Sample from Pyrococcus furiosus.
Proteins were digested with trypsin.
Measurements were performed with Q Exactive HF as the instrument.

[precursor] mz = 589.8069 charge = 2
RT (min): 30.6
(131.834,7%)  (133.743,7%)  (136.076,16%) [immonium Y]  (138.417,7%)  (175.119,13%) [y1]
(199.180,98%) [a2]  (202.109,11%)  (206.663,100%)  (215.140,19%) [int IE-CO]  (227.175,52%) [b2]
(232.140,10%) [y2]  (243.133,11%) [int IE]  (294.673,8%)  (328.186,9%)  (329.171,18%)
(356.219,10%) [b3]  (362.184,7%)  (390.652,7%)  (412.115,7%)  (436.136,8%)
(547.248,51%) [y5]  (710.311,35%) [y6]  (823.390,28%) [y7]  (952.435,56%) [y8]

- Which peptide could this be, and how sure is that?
  LIELYGEEGR
P(correct): 0.99